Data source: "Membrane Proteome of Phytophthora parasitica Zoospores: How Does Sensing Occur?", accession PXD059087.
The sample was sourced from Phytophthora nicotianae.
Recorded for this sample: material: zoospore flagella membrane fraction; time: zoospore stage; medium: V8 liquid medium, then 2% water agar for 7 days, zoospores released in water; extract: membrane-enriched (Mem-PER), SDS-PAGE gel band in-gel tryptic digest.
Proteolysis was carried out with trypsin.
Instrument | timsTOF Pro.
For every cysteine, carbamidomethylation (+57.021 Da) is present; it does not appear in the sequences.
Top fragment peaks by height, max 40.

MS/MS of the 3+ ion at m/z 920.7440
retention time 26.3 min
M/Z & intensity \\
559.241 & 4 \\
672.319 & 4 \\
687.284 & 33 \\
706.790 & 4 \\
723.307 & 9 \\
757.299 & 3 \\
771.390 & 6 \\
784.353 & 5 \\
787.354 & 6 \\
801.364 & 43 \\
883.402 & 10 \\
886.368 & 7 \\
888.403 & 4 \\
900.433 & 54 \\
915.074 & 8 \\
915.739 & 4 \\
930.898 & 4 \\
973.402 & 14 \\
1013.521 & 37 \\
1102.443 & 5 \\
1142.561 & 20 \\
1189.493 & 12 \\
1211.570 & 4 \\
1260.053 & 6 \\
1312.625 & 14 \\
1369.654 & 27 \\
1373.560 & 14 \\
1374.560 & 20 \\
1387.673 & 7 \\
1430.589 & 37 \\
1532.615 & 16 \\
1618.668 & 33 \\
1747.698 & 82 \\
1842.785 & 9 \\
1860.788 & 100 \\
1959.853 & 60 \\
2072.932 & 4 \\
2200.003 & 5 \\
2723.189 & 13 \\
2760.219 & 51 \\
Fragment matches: [(687.284, "y(12)²⁺"), (706.790, "y(13)-H2O²⁺"), (723.307, "y(6)"), (757.299, "y(14)-H2O²⁺"), (784.353, "b(7)-NH3"), (801.364, "b(7)"), (883.402, "b(8)-NH3"), (886.368, "y(7)"), (900.433, "b(8)"), (915.074, "parent-NH3³⁺"), (930.898, "y(17)²⁺"), (973.402, "y(8)"), (1013.521, "b(9)"), (1102.443, "y(9)"), (1142.561, "b(10)"), (1189.493, "y(10)"), (1211.570, "b(11)-H2O"), (1312.625, "b(12)-H2O"), (1369.654, "b(13)-H2O"), (1373.560, "y(12)"), (1374.560, "y(12) isotope"), (1387.673, "b(13)"), (1430.589, "y(13)"), (1618.668, "y(15)"), (1747.698, "y(16)"), (1842.785, "y(17)-H2O"), (1860.788, "y(17)"), (1959.853, "y(18)"), (2072.932, "y(19)"), (2760.219, "parent")]
Possible peptides:
- IEDDSQIVIESTGPSSESYQDM(ox)ADK, probability 90%
Mods: oxidation on M22
Calculated monoisotopic mass: 2759.1967 Da
Matched intensity: 91%
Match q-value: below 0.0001
Order taken from the database: I1-Q6, S11-T12, P14-S15, Q20-K25